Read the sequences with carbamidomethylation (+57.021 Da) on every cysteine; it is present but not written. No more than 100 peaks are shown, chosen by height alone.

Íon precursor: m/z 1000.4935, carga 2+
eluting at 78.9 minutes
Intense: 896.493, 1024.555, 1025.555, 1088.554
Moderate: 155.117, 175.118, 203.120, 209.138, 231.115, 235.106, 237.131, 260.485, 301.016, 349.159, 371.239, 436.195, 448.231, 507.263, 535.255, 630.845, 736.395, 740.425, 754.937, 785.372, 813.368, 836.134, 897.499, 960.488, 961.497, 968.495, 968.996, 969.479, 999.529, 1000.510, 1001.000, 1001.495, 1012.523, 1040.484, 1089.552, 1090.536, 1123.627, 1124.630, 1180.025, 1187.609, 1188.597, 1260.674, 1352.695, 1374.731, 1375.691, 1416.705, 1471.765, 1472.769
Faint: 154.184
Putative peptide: VMFSPNHVGAPWLEM[Oxidation]IR (confidence 0.90)
PTMs: oxidation on M15 | Formula: C91H138N24O23S2 | Theoretical neutral mass: 1998.9808 Da | Explained intensity: 69% | Cleavages seen: 6 of 16 | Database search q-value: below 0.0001 | Protein match: Plastocyanin-like domain-containing protein (NITMOv2_3660, A0A0K2GHG0) | Residues the ladder does not order: V1-M2, F3-H7, P11-I16
What each peak is: 175.118 = y1, 203.120 = a2, 231.115 = b2, 349.159 = int(PNH), 371.239 = y3-CH4SO, 436.195 = int(SPNH), 448.231 = int(PNHV), 507.263 = y8-H2O²⁺, 785.372 = a7, 813.368 = b7, 896.493 = y7-CH4SO, 897.499 = y7-CH4SO+i, 960.488 = y7, 961.497 = y7+i, 968.495 = parent-CH4SO²⁺, 968.996 = parent-CH4SO²⁺+i, 969.479 = b9, 1024.555 = y9-CH4SO, 1025.555 = y9-CH4SO+i, 1040.484 = b10, 1088.554 = y9, 1089.552 = y9+i, 1123.627 = y10-CH4SO, 1124.630 = y10-CH4SO+i, 1187.609 = y10, 1260.674 = y11-CH4SO, 1471.765 = y13-CH4SO, 1472.769 = y13-CH4SO+i

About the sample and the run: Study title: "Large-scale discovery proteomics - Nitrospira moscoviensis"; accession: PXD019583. Sample: Nitrospira moscoviensis. Sample details: run type: fraction series; strain: M-1; genome: NZ_CP011801.1; material: cells; medium: NOB mineral salts medium with nitrite; setting: membrane bioreactor, steady state; extract: soluble protein fraction, high pH reversed-phase fractionated; fraction: high pH fraction 8. Protease used: trypsin. These spectra were measured on Q Exactive.